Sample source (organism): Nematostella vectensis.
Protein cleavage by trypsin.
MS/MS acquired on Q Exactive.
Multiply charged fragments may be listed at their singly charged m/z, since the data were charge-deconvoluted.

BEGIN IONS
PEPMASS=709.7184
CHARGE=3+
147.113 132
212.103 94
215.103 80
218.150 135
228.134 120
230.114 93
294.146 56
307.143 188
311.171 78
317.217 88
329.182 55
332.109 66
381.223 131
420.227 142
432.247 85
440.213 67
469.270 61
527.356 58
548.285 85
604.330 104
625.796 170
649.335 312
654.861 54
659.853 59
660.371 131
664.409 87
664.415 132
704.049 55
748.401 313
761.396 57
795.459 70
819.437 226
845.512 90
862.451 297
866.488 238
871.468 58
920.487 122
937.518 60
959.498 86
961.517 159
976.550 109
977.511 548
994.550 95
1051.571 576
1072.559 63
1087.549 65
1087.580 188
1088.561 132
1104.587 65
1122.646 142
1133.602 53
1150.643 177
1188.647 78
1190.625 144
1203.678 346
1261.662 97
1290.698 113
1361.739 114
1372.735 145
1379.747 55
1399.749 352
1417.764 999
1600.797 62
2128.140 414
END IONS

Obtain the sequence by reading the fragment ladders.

The neutral mass calculated from the precursor m/z 709.7184 and charge 3+ is 2126.133 Da.

From the C-terminus, the y series, with water plus one proton (19.018) as its origin:
y1 147.113: +128.095 = K
y2 307.143: +160.030 = C(+57.02)
y3 420.227: +113.084 = L/I
y4 548.285: +128.058 = Q
y5 649.335: +101.050 = T
y6 748.401: +99.066 = V
y7 819.437: +71.036 = A
y8 920.487: +101.050 = T
y9 977.511: +57.024 = G
y? 1133.602: +156.091 = possibly R, or G + V (order not shown)
y? 1190.625: +57.023 = G
y? 1261.662: +71.037 = A
y? 1600.797: +339.135 = a gap, left open
From the last y ion to the whole peptide (MH+): 526.34 = a gap, left open

The b series goes from the N-terminus, and its starting value is a proton (1.007):
b? 527.356: +526.349 = a gap, left open
b? 664.415: +137.059 = H
b? 795.459: +131.044 = M
b? 866.488: +71.029 = A
b? 937.518: +71.030 = A
b? 994.550: +57.032 = G
b? 1051.571: +57.021 = G
b? 1150.643: +99.072 = V
b? 1379.747: +229.104 = possibly Q + T (order not shown)

The steps fix [526.349]HMAAGGVGTAVTQLC(+57.02)K, where a mass stands for residues that they leave open. I and L are not distinguished.

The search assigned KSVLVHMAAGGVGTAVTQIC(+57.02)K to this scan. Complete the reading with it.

KSVLV accounts for the 526.349 gap (calc. 526.348).
The peptide's calculated mass is 2126.134 Da.

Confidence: confident
Explained peaks:
m/z 1051.571: b11
m/z 977.511: y9
m/z 748.401: y6
m/z 649.335: y5
m/z 866.488: b8
m/z 819.437: y7
m/z 307.143: y2
m/z 1150.643: b12
m/z 1190.625: y12
m/z 420.227: y3
m/z 1122.646: a12
m/z 147.113: y1
m/z 664.415: b6
m/z 920.487: y8
m/z 1361.739: b15-18
m/z 1290.698: b14-18
m/z 976.550: b10-18
m/z 604.330: b13^2
m/z 1261.662: y13
m/z 994.550: b10
m/z 212.103: int. TQ-18
m/z 230.114: int. TQ
m/z 959.498: y9-18
m/z 548.285: y4
m/z 311.171: int. VTQ-18
m/z 795.459: b7
m/z 1600.797: y16
m/z 469.270: b9^2
m/z 937.518: b9
m/z 527.356: b5
m/z 1379.747: b15
m/z 329.182: int. VTQ
m/z 704.049: parent-17^3
m/z 654.861: b14^2
m/z 1133.602: y11